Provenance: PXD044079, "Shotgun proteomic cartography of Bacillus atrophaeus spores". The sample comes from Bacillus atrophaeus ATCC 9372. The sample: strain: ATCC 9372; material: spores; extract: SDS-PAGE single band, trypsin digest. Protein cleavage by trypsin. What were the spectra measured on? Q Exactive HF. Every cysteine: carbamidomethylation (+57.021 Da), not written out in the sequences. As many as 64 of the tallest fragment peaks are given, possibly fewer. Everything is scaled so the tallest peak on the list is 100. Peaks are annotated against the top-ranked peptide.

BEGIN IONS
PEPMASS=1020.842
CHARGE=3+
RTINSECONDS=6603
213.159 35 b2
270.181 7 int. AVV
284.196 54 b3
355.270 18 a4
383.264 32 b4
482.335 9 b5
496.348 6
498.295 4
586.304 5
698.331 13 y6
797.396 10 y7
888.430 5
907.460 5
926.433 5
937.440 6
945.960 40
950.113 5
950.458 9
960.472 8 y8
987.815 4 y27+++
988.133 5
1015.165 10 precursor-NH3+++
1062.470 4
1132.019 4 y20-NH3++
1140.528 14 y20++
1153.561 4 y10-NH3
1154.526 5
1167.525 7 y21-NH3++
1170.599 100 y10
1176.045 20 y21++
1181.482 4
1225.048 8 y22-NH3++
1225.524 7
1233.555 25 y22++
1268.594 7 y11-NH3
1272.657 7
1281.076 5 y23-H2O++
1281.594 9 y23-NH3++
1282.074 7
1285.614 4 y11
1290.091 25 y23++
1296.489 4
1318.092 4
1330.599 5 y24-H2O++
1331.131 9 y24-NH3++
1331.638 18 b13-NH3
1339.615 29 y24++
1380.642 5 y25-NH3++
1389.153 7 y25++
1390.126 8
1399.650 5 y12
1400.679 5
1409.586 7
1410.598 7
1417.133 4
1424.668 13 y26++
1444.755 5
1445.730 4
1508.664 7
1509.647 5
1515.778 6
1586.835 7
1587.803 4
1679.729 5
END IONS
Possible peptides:
1. VLAVVLDAGTNQESLLNDPLYVGNQHSR, carrying a calcium ion in place of two protons (+37.947 Da) at an undetermined site (40%)
Neutral mass: 3059.504 Da